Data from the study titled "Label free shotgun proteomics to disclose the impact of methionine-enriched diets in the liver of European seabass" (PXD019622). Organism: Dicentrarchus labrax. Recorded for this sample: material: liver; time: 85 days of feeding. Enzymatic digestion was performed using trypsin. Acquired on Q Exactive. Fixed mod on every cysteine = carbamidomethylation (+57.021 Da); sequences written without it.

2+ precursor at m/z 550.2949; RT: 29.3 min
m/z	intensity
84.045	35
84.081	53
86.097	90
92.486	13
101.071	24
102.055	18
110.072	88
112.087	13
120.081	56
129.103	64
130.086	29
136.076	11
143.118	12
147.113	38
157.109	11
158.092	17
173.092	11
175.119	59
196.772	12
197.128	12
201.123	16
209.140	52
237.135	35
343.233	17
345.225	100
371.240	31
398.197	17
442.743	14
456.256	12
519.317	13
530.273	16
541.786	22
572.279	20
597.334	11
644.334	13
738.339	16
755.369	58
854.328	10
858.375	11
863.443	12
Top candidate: REGLPSDLGR 0.90
Modified residues: none; Calculated mass: 1098.5782 Da; Mass error: -2.7 ppm; Precursor neutral mass: 1098.575 Da; Residues the ladder does not order: R1-L4, P5-D7, L8-G9
Fragment annotation: {"175.12": "y1", "345.23": "y3", "644.33": "y6", "456.26": "b4", "755.37": "b7", "157.11": "y1-H2O", "158.09": "y1-NH3", "738.34": "b7-NH3", "541.79": "prec-NH3 2+", "84.05": "imm. E-H2O", "86.10": "imm. L/I", "102.06": "imm. E", "112.09": "imm. R-NH3"}